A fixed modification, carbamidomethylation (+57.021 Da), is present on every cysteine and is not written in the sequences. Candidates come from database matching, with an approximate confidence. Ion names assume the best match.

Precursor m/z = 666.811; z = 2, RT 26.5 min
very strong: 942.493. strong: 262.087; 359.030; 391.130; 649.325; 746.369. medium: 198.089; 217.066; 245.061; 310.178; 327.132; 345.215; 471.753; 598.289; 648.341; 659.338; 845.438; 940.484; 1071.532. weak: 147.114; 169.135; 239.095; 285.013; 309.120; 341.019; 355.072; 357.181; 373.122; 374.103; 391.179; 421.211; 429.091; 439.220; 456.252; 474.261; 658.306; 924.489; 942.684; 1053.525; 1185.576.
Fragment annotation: 147.114 y1 +K | 345.215 y3 +PT | 474.261 y4 +E | 659.338 y6 +GQ | 746.369 y7 +S | 845.438 y8 +V | 942.493 y9 +P | 471.753 y9++ | 1071.532 y10 +E | 1185.576 y11 +N | 262.087 b2 +M[+15.9949]N | 391.130 b3 +E | 456.252 y4-H2O | 924.489 y9-H2O | 1053.525 y10-H2O | 198.089 b2-CH4SO | 245.061 b2-NH3 | 327.132 b3-CH4SO | 373.122 b3-H2O | 374.103 b3-NH3 | 658.306 prec-NH3++ | 598.289 PVSGQE internal
Candidate: M[+15.9949]NEPVSGQEPTK, 99%
Molecular formula: C54H89N15O22S
Theoretical neutral mass: 1331.6027 Da
From protein: Homeobox protein Hox-D10 (HOXD10, P28358)
Protein positions: 201-212
Species: Homo sapiens
Observed mass: 1331.607 Da

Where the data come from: Taxonomy: Homo sapiens. Enzyme: trypsin. Fragmentation type: HCD.